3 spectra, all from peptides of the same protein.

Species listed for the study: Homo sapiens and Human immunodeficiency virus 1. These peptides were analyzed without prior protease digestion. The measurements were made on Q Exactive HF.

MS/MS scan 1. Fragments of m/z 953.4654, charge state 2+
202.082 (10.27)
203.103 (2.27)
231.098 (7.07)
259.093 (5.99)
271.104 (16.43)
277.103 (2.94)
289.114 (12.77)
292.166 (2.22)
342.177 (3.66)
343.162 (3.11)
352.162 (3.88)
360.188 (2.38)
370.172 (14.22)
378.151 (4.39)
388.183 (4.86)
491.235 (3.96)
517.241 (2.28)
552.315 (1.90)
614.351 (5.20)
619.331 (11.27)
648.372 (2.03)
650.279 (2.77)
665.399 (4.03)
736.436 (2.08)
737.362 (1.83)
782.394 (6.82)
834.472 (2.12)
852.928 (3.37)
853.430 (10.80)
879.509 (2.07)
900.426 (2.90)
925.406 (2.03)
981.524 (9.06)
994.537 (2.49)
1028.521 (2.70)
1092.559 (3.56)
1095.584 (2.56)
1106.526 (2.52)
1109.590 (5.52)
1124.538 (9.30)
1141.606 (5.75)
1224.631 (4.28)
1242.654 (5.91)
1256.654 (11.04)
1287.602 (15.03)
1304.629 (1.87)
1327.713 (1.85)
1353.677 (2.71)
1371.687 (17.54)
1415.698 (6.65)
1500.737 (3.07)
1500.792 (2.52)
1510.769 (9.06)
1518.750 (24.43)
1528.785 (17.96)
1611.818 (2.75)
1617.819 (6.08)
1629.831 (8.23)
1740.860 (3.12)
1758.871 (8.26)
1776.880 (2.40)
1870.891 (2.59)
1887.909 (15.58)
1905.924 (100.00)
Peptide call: SNSVFDFQKAYKLTEE (0.99)
Assignments:
277.103,y2
378.151,y3
491.235,y4
619.331,y5
782.394,y6
853.430,y7
981.524,y8
1109.590,y9
1256.654,y10
1371.687,y11
1518.750,y12
1617.819,y13
852.928,y14++
202.082,b2
289.114,b3
388.183,b4
650.279,b6
925.406,b8
1124.538,b10
1287.602,b11
1415.698,b12
1528.785,b13
1629.831,b14
1758.871,b15
259.093,y2-H2O
1092.559,y9-NH3
1353.677,y11-H2O
1500.737,y12-H2O
271.104,b3-H2O
370.172,b4-H2O
517.241,b5-H2O
1106.526,b10-H2O
1510.769,b13-H2O
1611.818,b14-H2O
1740.860,b15-H2O
360.188,a4
1500.792,a13
1905.924,precursor
203.103,internal TE-CO
231.098,internal TE
292.166,internal YK

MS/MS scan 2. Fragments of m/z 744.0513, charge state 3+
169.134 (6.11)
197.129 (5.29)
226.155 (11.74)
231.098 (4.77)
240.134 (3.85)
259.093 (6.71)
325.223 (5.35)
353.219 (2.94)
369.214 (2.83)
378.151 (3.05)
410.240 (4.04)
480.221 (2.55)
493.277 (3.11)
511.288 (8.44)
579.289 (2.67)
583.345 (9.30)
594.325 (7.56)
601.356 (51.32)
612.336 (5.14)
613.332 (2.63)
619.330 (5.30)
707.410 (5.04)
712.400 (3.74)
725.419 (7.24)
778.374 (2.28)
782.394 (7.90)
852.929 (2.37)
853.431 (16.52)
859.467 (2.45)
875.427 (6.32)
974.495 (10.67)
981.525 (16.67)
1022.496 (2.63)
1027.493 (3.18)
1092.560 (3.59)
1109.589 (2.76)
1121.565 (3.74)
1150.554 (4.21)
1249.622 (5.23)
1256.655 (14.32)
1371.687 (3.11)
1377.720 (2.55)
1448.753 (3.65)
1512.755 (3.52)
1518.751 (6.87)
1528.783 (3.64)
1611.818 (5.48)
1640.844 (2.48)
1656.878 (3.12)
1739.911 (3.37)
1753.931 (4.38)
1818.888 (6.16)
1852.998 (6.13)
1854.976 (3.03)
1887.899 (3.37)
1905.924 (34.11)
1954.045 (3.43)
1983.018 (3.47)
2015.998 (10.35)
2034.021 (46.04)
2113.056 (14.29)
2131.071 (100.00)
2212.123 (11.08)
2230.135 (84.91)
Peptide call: VPKSNSVFDFQKAYKLTEE (0.99)
Assignments:
378.151,y3
619.330,y5
782.394,y6
853.431,y7
981.525,y8
1109.589,y9
1256.655,y10
1371.687,y11
1518.751,y12
852.929,y14++
1818.888,y15
1905.924,y16
2034.021,y17
2131.071,y18
197.129,b2
325.223,b3
613.332,b6
712.400,b7
859.467,b8
974.495,b9
1121.565,b10
1249.622,b11
1377.720,b12
1448.753,b13
1611.818,b14
1739.911,b15
1852.998,b16
1954.045,b17
259.093,y2-H2O
1092.560,y9-NH3
1887.899,y16-H2O
2015.998,y17-H2O
2113.056,y18-H2O
169.134,a2
2230.135,precursor
226.155,internal PK
231.098,internal TE

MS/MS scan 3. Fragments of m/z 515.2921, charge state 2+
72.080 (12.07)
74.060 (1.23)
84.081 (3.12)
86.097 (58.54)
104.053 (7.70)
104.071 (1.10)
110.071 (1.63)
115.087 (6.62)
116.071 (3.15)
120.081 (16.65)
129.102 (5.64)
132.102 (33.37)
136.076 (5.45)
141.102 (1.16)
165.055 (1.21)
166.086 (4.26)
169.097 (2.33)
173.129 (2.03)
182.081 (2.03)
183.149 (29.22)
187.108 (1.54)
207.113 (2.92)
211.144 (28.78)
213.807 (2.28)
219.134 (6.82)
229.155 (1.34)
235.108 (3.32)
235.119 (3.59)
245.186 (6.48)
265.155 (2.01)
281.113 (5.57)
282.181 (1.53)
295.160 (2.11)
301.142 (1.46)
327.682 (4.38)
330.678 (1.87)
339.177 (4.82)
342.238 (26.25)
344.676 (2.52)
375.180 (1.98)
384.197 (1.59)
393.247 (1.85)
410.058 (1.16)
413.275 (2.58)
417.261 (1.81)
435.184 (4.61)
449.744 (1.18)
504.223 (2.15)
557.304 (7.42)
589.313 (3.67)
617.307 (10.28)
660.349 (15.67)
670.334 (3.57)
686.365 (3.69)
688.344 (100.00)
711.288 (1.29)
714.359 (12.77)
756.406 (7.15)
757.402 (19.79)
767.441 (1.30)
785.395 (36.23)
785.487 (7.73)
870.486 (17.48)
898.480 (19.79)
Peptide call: MSRELAPLL (0.99)
Assignments:
132.102,y1
245.186,y2
342.238,y3
413.275,y4
375.180,b3
504.223,b4
617.307,b5
688.344,b6
344.676,b6++
785.395,b7
898.480,b8
449.744,b8++
670.334,b6-H2O
384.197,b7-H2O++
589.313,a5
660.349,a6
757.402,a7
870.486,a8
141.102,internal AP-CO
169.097,internal AP
183.149,internal PL-CO
211.144,internal PL
282.181,internal LAP
86.097,Imm-L/I
104.053,Imm-M

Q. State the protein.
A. Deoxyribonuclease gamma (DNASE1L3, Q13609, Homo sapiens).

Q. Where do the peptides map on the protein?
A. MSRELAPLL (1-9), VPKSNSVFDFQKAYKLTEE (248-266), SNSVFDFQKAYKLTEE (251-266).

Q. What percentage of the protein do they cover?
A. 28 of 305 amino acid residues (9%).